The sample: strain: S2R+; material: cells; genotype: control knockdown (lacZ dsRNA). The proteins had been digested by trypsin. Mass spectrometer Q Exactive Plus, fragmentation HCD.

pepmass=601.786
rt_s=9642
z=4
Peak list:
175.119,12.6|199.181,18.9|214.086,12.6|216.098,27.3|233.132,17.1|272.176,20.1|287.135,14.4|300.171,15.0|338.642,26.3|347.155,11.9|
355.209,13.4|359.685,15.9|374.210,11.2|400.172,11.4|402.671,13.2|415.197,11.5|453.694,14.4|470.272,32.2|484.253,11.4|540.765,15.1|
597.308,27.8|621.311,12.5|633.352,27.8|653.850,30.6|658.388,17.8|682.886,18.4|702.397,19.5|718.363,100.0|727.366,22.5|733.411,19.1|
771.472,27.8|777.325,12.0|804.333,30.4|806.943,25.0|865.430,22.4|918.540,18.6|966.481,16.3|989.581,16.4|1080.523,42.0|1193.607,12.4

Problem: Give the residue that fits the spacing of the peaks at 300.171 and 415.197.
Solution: Taking the difference yields 115.026, in agreement with aspartate (D), residue mass 115.027.

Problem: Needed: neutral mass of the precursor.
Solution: With 1.00728 as the proton mass, (m/z − 1.00728) × 4 = 2403.115 Da.

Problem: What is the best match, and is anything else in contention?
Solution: {"IWDM[Oxidation]NQFM[Oxidation]LINTFPHEHAK": 0.99}

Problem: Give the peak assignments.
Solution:
718.363 y6
1080.523 y9
653.850 y11^2
804.333 b6
597.308 y10^2
216.098 internal NT
727.366 y12^2
865.430 y7
272.176 a2
966.481 y8
359.685 y6^2
540.765 y9^2
300.171 b2
355.209 y3
621.311 y5
1193.607 y10
415.197 b3
484.253 y4
374.210 internal M[Oxidation]LI

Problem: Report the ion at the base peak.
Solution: The peak at m/z 718.363 comes from y6, that is, the last 6 residues (PHEHAK), charge 1+.

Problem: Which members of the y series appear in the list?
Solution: y3, y4, y5, y6, y7, y8, y9, y10, y11 and y12.

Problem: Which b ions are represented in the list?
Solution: b2, b3 and b6.

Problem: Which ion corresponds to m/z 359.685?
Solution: The ion y6^2 accounts for m/z 359.685: the last 6 residues (PHEHAK), charge 2+.